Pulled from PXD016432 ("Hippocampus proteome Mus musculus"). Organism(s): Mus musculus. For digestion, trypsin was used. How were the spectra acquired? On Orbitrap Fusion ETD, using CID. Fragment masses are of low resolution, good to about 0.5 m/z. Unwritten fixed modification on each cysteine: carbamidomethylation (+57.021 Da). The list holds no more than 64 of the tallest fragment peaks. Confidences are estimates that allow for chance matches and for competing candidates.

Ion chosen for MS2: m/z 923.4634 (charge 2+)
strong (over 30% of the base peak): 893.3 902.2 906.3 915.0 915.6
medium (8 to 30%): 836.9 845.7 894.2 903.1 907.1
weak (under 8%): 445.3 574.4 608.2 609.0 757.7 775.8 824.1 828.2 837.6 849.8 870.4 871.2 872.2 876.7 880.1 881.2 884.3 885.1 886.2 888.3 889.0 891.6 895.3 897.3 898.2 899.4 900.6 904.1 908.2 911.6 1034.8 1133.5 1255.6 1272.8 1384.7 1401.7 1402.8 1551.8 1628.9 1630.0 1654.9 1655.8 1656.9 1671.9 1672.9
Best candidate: [Carbamyl]-RLQSIGTENTEENRR (30%)
Precursor neutral mass: 1844.912 Da
Peak annotations: {"y14++": 824.1, "b14++": 836.9, "y14-H2O": 1628.9, "y14-H2O 13C": 1630.0, "b14-NH3": 1654.9, "b14-NH3 13C": 1655.8, "b14": 1671.9, "b14 13C": 1672.9}